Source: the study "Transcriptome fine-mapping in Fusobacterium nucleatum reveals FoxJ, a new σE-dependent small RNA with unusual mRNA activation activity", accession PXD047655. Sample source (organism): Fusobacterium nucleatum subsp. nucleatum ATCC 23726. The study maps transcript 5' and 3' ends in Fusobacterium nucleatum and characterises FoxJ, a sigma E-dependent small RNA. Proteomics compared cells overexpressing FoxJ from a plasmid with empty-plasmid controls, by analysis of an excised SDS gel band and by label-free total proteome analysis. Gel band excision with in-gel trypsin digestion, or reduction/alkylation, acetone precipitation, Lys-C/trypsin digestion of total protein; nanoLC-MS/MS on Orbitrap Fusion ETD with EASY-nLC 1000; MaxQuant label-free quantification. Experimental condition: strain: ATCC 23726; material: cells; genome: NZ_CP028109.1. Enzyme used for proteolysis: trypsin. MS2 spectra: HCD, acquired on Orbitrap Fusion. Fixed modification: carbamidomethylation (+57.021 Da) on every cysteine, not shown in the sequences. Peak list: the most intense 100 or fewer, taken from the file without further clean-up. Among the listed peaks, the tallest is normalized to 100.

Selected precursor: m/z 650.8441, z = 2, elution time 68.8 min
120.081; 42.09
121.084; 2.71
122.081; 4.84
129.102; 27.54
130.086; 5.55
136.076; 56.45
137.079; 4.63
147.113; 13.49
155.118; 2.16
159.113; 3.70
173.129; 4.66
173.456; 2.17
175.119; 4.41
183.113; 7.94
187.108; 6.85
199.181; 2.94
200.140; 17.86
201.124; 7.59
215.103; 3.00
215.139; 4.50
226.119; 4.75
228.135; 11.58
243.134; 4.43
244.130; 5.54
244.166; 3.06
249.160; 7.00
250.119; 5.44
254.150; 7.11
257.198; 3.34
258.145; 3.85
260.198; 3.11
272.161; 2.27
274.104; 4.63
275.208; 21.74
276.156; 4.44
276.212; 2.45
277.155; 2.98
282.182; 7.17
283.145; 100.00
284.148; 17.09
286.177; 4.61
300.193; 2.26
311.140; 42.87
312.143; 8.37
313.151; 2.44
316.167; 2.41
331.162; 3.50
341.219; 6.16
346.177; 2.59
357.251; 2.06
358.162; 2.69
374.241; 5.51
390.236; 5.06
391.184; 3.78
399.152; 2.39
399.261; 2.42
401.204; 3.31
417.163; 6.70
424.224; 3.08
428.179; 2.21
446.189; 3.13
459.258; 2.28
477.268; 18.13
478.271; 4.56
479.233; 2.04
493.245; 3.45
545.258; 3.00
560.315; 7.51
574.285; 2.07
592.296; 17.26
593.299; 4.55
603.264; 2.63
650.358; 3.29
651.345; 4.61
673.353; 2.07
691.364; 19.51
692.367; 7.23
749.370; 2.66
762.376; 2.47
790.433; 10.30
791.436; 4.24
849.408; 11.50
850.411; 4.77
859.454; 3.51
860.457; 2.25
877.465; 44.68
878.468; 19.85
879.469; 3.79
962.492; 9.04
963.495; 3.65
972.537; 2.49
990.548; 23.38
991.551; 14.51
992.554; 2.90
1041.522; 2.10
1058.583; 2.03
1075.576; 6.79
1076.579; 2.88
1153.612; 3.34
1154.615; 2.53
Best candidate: FYISVVDSDKK (0.99)
Formula: C60H93N13O19
Precursor mass error: +2.0 ppm
Matched intensity: 77%
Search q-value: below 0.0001
Protein: Phosphoglucomutase/phosphomannomutase, alpha/beta/alpha domain II (pgm, D5RAG9)
Location: 550-560
Protein's organism: Fusobacterium nucleatum
Identified fragments: 120.081 is imm. F, 121.084 is imm. F isotope, 129.102 is y1-H2O+, 130.086 is y1-NH3+, 136.076 is imm. Y, 137.079 is imm. Y isotope, 147.113 is y1+, 159.113 is internal-SV-CO, 173.129 is internal-IS-CO, 183.113 is internal-IS-H2O, 187.108 is internal-SV, 201.124 is internal-IS, 215.103 is internal-VD, 244.130 is internal-DK, 249.160 is internal-YI-CO, 257.198 is y2-H2O+, 275.208 is y2+, 276.212 is y2+ isotope, 277.155 is internal-YI, 282.182 is internal-ISV-H2O, 283.145 is a2+, 284.148 is a2+ isotope, 286.177 is internal-SVV, 300.193 is internal-ISV, 311.140 is b2+, 312.143 is b2+ isotope, 313.151 is internal-SDK-H2O, 331.162 is internal-SDK, 390.236 is y3+, 399.261 is internal-ISVV, 401.204 is internal-SVVD, 417.163 is internal-VDSD, 424.224 is b3+, 446.189 is internal-DSDK, 459.258 is y4-H2O+, 477.268 is y4+, 478.271 is y4+ isotope, 493.245 is b4-H2O+, 574.285 is y5-H2O+, 592.296 is y5+, 593.299 is y5+ isotope, 673.353 is y6-H2O+, 691.364 is y6+, 692.367 is y6+ isotope, 790.433 is y7+, 791.436 is y7+ isotope, 859.454 is y8-H2O+, 860.457 is y8-H2O+ isotope, 877.465 is y8+, 878.468 is y8+ isotope, 879.469 is y8+ 2nd isotope, 972.537 is y9-H2O+, 990.548 is y9+, 991.551 is y9+ isotope, 992.554 is y9+ 2nd isotope, 1153.612 is y10+, 1154.615 is y10+ isotope